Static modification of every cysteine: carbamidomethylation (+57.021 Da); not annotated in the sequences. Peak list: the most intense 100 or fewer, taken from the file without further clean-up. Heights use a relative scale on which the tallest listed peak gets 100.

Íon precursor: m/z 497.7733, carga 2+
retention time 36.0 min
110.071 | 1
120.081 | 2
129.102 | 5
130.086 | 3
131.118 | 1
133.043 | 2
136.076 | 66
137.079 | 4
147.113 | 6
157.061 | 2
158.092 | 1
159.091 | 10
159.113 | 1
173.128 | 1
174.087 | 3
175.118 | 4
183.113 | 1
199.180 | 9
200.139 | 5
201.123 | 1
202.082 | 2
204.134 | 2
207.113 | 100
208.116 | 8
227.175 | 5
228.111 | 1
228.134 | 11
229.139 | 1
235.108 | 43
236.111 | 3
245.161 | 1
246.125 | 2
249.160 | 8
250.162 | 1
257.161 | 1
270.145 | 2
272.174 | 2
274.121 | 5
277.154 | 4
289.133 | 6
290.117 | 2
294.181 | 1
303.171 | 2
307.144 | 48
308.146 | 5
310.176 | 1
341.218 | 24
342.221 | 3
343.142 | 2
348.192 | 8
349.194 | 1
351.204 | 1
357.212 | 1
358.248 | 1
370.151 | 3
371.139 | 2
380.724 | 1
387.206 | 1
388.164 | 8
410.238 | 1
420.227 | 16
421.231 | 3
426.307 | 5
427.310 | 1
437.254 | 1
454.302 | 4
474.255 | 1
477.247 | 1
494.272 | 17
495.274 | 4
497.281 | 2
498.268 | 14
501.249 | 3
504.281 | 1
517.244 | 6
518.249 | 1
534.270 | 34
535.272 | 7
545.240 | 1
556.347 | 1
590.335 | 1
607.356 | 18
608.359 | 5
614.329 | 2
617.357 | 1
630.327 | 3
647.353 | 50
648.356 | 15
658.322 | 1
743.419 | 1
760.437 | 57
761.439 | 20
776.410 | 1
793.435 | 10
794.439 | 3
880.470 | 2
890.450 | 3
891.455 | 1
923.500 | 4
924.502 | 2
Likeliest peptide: AYLLNICK
Posterior probability: 0.99
Modified residues: only the fixed ones | Molecular formula: C45H75N11O12S | Theoretical neutral mass: 993.5317 Da | Residues the ladder does not order: none
Fragment matches: 207.113 a2, 136.076 immonium Y, 760.437 y6, 647.353 y5, 307.144 y2, 235.108 b2, 534.270 y4, 341.218 internal LLN, 761.439 y6 13C, 420.227 y3, 648.356 y5 13C, 228.134 internal LN, 199.180 internal LL-CO, 249.160 internal YL-CO, 388.164 internal NIC, 348.192 b3, 208.116 a2 13C, 535.272 y4 13C, 147.113 y1, 517.244 y4-NH3, 289.133 y2-H2O, 308.146 y2 13C, 274.121 internal IC, 200.139 internal LN-CO, 227.175 internal LL, 129.102 y1-H2O, 454.302 internal LLNI, 923.500 y7, 137.079 immonium Y 13C, 277.154 internal YL, 342.221 internal LLN 13C, 236.111 b2 13C, 130.086 y1-NH3, 501.249 internal LNIC, 421.231 y3 13C, 630.327 y5-NH3, 290.117 y2-NH3, 133.043 immonium C(cam), 246.125 internal IC-CO, 924.502 y7 13C, 743.419 y6-NH3, 349.194 b3 13C, 229.139 internal LN 13C, 380.724 y6 2+, 250.162 internal YL-CO 13C, 504.281 internal YLLN, 518.249 y4-NH3 13C

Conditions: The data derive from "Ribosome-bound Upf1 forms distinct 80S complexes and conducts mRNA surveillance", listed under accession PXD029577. Organism(s): Saccharomyces cerevisiae. Experimental condition: method: Orbitrap Fusion Lumos, C-terminal FLAG tag dataset. Peptides were generated by digestion with trypsin.